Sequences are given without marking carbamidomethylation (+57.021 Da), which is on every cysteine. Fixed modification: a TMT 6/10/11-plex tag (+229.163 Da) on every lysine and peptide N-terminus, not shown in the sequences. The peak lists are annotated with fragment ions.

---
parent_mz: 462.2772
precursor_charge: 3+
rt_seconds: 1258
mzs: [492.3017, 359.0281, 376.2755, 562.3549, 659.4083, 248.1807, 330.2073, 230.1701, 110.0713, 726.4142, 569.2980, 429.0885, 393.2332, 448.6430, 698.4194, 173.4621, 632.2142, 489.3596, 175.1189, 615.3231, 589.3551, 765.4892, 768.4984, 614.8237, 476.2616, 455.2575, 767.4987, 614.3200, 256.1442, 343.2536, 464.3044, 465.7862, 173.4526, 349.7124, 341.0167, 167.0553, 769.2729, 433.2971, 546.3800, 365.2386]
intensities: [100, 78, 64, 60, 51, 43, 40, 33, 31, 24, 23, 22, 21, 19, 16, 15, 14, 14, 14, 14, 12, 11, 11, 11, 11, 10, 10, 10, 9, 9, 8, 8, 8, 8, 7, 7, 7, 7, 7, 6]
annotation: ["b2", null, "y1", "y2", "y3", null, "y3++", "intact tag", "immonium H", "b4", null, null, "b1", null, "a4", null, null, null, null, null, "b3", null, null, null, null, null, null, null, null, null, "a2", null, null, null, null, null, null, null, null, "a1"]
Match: YVPHPWK
P(correct): 0.99
Mods: only the fixed ones; Monoisotopic mass: 1383.8069 Da; Error: +2.1 ppm; Cleavages seen: 6 of 6; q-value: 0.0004; Taxon: Homo sapiens; Residues the ladder does not order: none

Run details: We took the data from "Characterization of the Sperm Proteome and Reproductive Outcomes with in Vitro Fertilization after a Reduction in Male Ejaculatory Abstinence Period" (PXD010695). Source organism: Homo sapiens. Recorded for this sample: material: sperm from semen; clinical group: normal. Cleavage enzyme: trypsin. Spectra were acquired by HCD fragmentation; the instrument was Orbitrap Fusion.